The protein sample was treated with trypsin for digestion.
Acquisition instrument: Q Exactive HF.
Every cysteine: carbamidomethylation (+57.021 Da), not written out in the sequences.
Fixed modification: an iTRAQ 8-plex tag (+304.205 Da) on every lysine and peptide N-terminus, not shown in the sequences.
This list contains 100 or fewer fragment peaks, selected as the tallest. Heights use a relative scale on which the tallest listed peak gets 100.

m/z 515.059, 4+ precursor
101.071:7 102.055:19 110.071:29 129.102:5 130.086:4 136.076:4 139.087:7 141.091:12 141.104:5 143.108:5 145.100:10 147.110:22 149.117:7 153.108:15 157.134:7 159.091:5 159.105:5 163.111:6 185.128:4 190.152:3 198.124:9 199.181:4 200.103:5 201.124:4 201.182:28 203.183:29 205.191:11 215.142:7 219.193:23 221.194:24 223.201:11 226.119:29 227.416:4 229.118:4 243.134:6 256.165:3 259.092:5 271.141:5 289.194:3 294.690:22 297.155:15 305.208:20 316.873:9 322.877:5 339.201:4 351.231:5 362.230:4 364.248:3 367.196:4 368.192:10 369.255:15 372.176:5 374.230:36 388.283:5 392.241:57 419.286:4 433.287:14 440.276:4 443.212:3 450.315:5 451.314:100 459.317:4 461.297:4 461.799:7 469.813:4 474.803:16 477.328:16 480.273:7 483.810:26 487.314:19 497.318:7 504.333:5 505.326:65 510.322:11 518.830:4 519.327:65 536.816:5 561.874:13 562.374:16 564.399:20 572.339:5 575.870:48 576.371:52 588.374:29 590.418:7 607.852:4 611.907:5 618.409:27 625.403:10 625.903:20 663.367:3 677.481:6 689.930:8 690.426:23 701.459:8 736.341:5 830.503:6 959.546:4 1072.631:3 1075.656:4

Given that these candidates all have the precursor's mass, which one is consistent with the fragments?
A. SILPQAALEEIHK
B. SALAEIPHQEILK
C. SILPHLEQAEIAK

The peptide is SILPQAALEEIHK (A).

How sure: very strong, 99%
Annotated peaks:
101.071 → Imm-Q
102.055 → Imm-E
110.071 → Imm-H
256.165 → AAL internal
294.690 → y2++
297.155 → PQA internal
339.201 → LPQ internal
351.231 → y3++
364.248 → a1+
368.192 → PQAA internal
372.176 → LEE internal
392.241 → b1+
443.212 → ALEE internal
451.314 → y1+
477.328 → a2+
480.273 → y5++
487.314 → b2-H2O+
505.326 → b2+
536.816 → y6++
572.339 → y7++
588.374 → y2+
590.418 → a3+
607.852 → y8++
618.409 → b3+
663.367 → y9-NH3++
701.459 → y3+
830.503 → y4+
959.546 → y5+
1072.631 → y6+